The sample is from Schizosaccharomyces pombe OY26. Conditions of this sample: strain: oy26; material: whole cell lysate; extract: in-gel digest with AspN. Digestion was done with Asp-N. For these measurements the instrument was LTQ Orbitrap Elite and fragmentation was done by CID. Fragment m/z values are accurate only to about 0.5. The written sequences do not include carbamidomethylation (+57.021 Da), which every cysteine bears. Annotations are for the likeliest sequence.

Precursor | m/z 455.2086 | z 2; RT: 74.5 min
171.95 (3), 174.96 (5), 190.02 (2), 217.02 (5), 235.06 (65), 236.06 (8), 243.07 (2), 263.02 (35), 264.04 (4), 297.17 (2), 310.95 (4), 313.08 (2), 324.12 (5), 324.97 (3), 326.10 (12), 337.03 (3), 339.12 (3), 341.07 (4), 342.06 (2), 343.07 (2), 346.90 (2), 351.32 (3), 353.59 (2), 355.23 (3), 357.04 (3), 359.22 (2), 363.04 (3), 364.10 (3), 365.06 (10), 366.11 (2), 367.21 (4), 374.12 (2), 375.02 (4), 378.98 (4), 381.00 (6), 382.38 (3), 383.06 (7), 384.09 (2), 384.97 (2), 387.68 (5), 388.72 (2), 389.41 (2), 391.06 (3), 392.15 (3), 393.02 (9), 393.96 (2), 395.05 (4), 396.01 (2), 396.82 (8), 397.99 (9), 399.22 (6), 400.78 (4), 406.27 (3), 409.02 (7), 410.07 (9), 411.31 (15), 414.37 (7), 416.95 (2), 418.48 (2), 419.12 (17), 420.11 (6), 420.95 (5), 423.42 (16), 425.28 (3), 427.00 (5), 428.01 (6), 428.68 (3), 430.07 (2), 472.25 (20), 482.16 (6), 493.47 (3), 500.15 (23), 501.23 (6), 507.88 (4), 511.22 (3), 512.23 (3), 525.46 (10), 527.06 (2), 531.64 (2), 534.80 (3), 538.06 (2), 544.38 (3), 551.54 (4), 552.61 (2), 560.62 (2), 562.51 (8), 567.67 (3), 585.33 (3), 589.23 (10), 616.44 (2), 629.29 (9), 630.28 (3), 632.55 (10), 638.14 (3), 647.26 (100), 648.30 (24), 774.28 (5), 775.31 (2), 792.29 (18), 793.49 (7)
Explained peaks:
235.06: a(2)
263.02: b(2)
392.15: b(3)-H2O
396.82: b(7)²⁺
410.07: b(3)
482.16: y(5)-H2O
500.15: y(5)
501.23: y(5)+i
511.22: b(4)
629.29: y(6)-H2O
647.26: y(6)
774.28: b(7)-H2O
775.31: b(7)-H2O+i
792.29: b(7)
793.49: b(7)+i
First choice: DFFTHGSV
Conf.: high, 99%
Mods: none
Formula: C42H56N10O13
Theoretical neutral mass: 908.4028 Da
Mass error: -0.2 ppm
Bonds covered: 4 of 7
Protein match: Uncharacterized helicase C694.02 (SPAC694.02, Q9P7T8)
Protein's organism: Schizosaccharomyces pombe
Observed mass: 908.403 Da